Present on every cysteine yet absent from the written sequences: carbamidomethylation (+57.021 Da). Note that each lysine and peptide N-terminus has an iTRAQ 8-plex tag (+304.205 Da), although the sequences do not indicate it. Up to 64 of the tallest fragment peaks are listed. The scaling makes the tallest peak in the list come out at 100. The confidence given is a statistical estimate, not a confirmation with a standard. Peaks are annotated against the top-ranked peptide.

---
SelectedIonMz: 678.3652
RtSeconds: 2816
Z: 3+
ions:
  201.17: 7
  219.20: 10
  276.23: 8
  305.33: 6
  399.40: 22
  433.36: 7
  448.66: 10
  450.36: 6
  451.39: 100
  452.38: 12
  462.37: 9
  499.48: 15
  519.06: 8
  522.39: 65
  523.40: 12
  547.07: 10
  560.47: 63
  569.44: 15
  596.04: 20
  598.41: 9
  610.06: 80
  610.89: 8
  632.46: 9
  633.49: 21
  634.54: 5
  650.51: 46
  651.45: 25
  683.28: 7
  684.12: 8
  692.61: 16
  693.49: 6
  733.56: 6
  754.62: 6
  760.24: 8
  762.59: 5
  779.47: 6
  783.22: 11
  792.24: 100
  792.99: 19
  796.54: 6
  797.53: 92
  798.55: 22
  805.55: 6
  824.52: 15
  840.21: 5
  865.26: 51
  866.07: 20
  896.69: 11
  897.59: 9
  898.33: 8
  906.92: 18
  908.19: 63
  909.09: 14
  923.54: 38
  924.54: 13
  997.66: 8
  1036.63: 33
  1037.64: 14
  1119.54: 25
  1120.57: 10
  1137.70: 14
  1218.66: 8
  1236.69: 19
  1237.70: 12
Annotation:
- 451.39: y1+
- 522.39: y2+
- 650.51: y3+
- 797.53: y4+
- 399.40: y4++
- 896.69: y5+
- 997.66: y6+
- 499.48: y6++
- 824.52: b4+
- 923.54: b5+
- 1036.63: b6+
- 519.06: b6++
- 1137.70: b7+
- 569.44: b7++
- 1236.69: b8+
- 692.61: b9++
- 792.24: b11++
- 632.46: y3-H2O+
- 633.49: y3-NH3+
- 779.47: y4-H2O+
- 547.07: y7-H2O++
- 560.47: b7-H2O++
- 1218.66: b8-H2O+
- 610.06: b8-H2O++
- 796.54: a4+
- 452.38: y1+ iso1
- 523.40: y2+ iso1
- 634.54: y3-NH3+ iso1
- 651.45: y3+ iso1
- 798.55: y4+ iso1
- 924.54: b5+ iso1
- 1037.64: b6+ iso1
- 1237.70: b8+ iso1
Possible sequences:
1) QM(+15.99)EDVLTVM(+15.99)QAK	0.99
Share of listed intensity explained: 70%
From protein: Protein Mis18-alpha (Mis18a, B2RZC4)
Observed mass: 2032.074 Da
Order not fixed by the main ion series: Q1-D4

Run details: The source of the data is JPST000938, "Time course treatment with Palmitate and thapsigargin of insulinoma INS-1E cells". Sampled organism(s): Rattus rattus. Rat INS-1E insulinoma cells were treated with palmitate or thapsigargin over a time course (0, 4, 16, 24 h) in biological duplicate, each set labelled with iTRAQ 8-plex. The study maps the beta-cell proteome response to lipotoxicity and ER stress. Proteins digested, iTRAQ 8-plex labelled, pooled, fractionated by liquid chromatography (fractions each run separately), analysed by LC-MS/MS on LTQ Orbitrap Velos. Experimental condition: material: INS-1E insulinoma cells; strain: INS-1E. The protease used was trypsin. How were the spectra acquired? On LTQ Orbitrap Velos, using CID. Fragment tolerance: 0.5 m/z.